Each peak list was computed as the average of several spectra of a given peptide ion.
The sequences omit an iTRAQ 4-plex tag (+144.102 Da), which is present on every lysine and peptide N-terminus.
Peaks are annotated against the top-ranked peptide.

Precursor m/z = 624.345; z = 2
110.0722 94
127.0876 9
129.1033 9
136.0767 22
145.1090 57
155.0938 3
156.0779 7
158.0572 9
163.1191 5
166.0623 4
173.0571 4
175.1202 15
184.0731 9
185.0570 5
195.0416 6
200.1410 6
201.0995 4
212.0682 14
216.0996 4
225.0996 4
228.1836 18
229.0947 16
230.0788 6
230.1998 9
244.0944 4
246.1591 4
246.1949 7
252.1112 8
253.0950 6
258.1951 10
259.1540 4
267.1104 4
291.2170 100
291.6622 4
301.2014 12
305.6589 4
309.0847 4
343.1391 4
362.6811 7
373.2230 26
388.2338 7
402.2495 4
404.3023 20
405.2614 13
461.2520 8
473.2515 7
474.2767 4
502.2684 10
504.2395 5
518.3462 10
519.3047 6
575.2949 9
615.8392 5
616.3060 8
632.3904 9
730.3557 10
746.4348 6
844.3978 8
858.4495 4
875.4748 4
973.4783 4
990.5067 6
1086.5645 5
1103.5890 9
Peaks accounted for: 291.2170 is y_1 | 404.3023 is y_2 | 518.3462 is y_3 | 632.3904 is y_4 | 746.4348 is y_5 | 875.4748 is y_6 | 990.5067 is y_7 | 258.1951 is b_1 | 373.2230 is b_2 | 502.2684 is b_3 | 616.3060 is b_4 | 730.3557 is b_5 | 844.3978 is b_6 | 858.4495 is y_6-17 | 973.4783 is y_7-17 | 230.1998 is a_1 | 474.2767 is a_3 | 615.8392 is precursor-17^2+ | 343.1391 is int. NNN | 145.1090 is tag ion
Sequences that fit:
1) LDENNNIK | 99%
PTMs: only the fixed ones
Molecular formula: C47[13C]6H90N14[15N]2O18
Calculated monoisotopic mass: 1246.6761 Da
Intensity explained: 43%
Order taken from the database: none

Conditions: The sample derives from Plasmodium falciparum. Method used for fragmentation: HCD.